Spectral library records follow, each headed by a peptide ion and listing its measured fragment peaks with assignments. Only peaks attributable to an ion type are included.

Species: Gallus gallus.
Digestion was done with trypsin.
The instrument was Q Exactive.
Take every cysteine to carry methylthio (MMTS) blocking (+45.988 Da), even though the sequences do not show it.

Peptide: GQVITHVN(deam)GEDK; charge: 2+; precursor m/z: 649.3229
110.072 8 = imm H
130.087 8 = y1-NH3
147.113 15 = y1
158.092 4 = a2
169.062 20 = b2-NH3
186.087 100 = b2
200.139 2 = int QV-CO
213.160 3 = int VI
215.138 3 = int IT
228.135 1 = int QV
237.135 3 = int HV
239.115 8 = int TH
257.161 2 = a3
262.140 21 = y2
268.129 3 = b3-NH3
285.156 41 = b3
338.182 5 = int THV
373.172 2 = y3-H2O
398.240 3 = b4
400.181 7 = y7²⁺
448.204 17 = y4
499.290 2 = b5
507.248 7 = y9²⁺
556.783 9 = y10²⁺
563.231 42 = y5
608.354 3 = a6
612.303 4 = y11-NH3²⁺
618.335 4 = b6-H2O
636.345 4 = b6
644.287 3 = y6-H2O
662.299 24 = y6
707.422 3 = a7
735.416 6 = b7
781.352 4 = y7-H2O
799.358 24 = y7
882.395 5 = y8-H2O
900.406 38 = y8
995.478 4 = y9-H2O
1013.490 26 = y9
1036.502 4 = b10
1112.558 14 = y10
1151.536 3 = b11
Confidence: near certain

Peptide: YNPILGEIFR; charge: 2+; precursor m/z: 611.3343
112.087 4 = imm R-NH3
120.081 83 = imm F
136.076 100 = imm Y
175.119 49 = y1
250.119 7 = a2
278.112 27 = b2
300.154 9 = int LGE
305.161 9 = y2-NH3
418.247 7 = y3-NH3
435.272 24 = y3
447.227 5 = int GEIF
472.784 19 = y8²⁺
621.336 52 = y5
734.420 92 = y6
847.504 26 = y7
944.556 83 = y8
Confidence: near certain

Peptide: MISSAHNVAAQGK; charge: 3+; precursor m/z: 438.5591
104.053 49 = imm M
110.072 44 = imm H
204.135 27 = y2
217.135 100 = a2
315.166 13 = y3-NH3
332.190 9 = y3
383.170 10 = int SSAH
403.228 11 = y4
412.723 26 = y8²⁺
422.213 4 = int AHNV
448.241 9 = y9²⁺
474.267 16 = y5
491.757 9 = y10²⁺
535.275 37 = y11²⁺
591.817 7 = y12²⁺
670.357 4 = y7-NH3
687.378 29 = y7
824.437 8 = y8
895.467 3 = y9
Confidence: near certain

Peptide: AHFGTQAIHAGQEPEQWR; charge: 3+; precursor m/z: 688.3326
110.072 70 = imm H
120.081 9 = imm F
175.118 23 = y1
181.106 32 = a2
209.104 100 = b2
313.186 4 = int QAI
338.161 5 = b3-H2O
356.172 17 = b3
358.182 11 = y5²⁺
473.240 4 = b9-H2O²⁺
482.243 10 = b9²⁺
610.297 4 = b12²⁺
619.290 24 = y10²⁺
624.295 4 = b6-H2O
642.300 6 = b6
664.656 11 = y17³⁺
713.338 12 = b7
715.353 36 = y5
826.418 16 = b8
844.392 10 = y6
854.416 22 = y15²⁺
918.949 7 = y16-H2O²⁺
927.949 39 = y16²⁺
972.454 6 = y7
1029.475 42 = y8
1100.512 47 = y9
1237.572 35 = y10
1350.666 8 = y11
Confidence: near certain